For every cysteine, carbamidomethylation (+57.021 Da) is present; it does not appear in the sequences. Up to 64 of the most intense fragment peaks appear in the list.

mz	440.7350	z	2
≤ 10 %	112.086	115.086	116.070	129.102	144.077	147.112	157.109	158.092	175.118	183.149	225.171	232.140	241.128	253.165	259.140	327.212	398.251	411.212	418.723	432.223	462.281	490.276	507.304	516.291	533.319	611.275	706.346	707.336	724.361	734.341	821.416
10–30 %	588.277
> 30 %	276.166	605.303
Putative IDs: {"RLGYDTR": "almost certain, 99%"}
Mods: none; Chemical formula: C37H61N13O12; Calculated monoisotopic mass: 879.4563 Da; Bonds covered: 6 of 6; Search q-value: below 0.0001; Order taken from the database: none
Fragment assignments: immonium R-NH3 112.086 | y1-H2O+ 157.109 | y1-NH3+ 158.092 | y1+ 175.118 | b2-NH3+ 253.165 | y2-NH3+ 259.140 | y2+ 276.166 | b3+ 327.212 | precursor-NH3++ 432.223 | a4+ 462.281 | b4+ 490.276 | b5-NH3+ 588.277 | b5+ 605.303 | y5+ 611.275 | b6+ 706.346 | y6-NH3+ 707.336 | y6+ 724.361

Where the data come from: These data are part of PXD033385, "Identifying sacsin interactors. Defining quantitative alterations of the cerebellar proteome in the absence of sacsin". Organisms in this study: Homo sapiens and Mus musculus. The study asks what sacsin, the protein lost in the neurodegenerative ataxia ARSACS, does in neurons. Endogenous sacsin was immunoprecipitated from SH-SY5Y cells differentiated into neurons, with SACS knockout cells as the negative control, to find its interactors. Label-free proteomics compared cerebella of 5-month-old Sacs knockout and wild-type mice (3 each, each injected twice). Peptides were produced with trypsin as the protease. Fragmentation by HCD.